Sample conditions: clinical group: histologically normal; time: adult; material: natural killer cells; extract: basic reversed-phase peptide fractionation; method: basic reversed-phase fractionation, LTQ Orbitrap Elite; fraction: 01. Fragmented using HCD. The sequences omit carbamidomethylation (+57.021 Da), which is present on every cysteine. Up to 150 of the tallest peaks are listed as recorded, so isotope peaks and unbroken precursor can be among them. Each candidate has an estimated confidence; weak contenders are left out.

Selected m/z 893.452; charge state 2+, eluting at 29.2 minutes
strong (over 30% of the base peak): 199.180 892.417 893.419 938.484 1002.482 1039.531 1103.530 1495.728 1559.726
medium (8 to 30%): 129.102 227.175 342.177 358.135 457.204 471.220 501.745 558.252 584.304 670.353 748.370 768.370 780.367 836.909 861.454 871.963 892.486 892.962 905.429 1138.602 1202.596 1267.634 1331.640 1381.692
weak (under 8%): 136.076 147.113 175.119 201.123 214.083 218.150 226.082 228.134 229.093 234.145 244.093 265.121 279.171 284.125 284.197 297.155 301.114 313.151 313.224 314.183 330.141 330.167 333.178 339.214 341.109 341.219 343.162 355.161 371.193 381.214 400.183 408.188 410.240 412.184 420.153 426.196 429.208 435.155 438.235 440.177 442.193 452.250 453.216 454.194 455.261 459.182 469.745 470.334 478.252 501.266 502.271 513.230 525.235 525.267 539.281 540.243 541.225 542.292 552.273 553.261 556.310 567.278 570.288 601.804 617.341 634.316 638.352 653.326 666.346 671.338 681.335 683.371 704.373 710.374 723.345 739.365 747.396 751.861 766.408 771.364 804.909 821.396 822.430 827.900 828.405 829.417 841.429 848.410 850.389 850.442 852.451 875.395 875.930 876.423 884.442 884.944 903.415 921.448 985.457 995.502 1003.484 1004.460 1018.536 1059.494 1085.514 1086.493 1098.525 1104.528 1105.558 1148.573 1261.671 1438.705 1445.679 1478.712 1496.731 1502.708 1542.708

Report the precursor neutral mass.
1784.889 Da [(m/z − 1.00728) × 2].

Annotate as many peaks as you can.
265.121 [y2 +M(ox)V] | 525.235 [y4 +PY] | 681.335 [y5 +R] | 768.370 [y6 +S] | 905.429 [y7 +H] | 1002.482 [y8 +P] | 501.745 [y8^2] | 1103.530 [y9 +T] | 552.273 [y9^2] | 1202.596 [y10 +V] | 601.804 [y10^2] | 1331.640 [y11 +E] | 1445.679 [y12 +N] | 723.345 [y12^2] | 1502.708 [y13 +G] | 751.861 [y13^2] | 1559.726 [y14 +G] | 780.367 [y14^2] | 836.909 [y15^2 +I] | 227.175 [b2 +II] | 284.197 [b3 +G] | 341.219 [b4 +G] | 455.261 [b5 +N] | 584.304 [b6 +E] | 683.371 [b7 +V] | 1018.536 [b10 +TPH] | 1105.558 [b11 +S] | 1261.671 [b12 +R] | 201.123 [y2-CH4SO] | 617.341 [y5-CH4SO] | 704.373 [y6-CH4SO] | 841.429 [y7-CH4SO] | 938.484 [y8-CH4SO] | 985.457 [y8-NH3] | 469.745 [y8-CH4SO^2] | 1039.531 [y9-CH4SO] | 1085.514 [y9-H2O] | 1086.493 [y9-NH3] | 1138.602 [y10-CH4SO] | 1381.692 [y12-CH4SO] | 1438.705 [y13-CH4SO] | 1495.728 [y14-CH4SO] | 1542.708 [y14-NH3] | 748.370 [y14-CH4SO^2] | 771.364 [y14-H2O^2] | 804.909 [y15-CH4SO^2] | 827.900 [y15-H2O^2] | 438.235 [b5-NH3] | 567.278 [b6-NH3] | 666.346 [b7-NH3] | 766.408 [b8-H2O] | 199.180 [a2] | 313.224 [a4] | 556.310 [a6] | 861.454 [precursor-CH4SO^2] | 884.442 [precursor-H2O^2] | 226.082 [internal NE-H2O] | 228.134 [internal IGG] | 229.093 [internal GGN] | 244.093 [internal NE] | 301.114 [internal GNE] | 330.167 [internal EVT] | 342.177 [internal IGGN] | 343.162 [internal NEV] | 358.135 [internal GGNE] | 400.183 [internal GNEV] | 478.252 [internal PHSR] | 136.076 [Y immonium] | 884.944 [precursor-H2O^2+i] | 1003.484 [y8+i] | 1104.528 [y9+i] | 1496.731 [y14-CH4SO+i]

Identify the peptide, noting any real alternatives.
IIGGNEVTPHSRPYM(ox)V
Match confidence: confident, 99%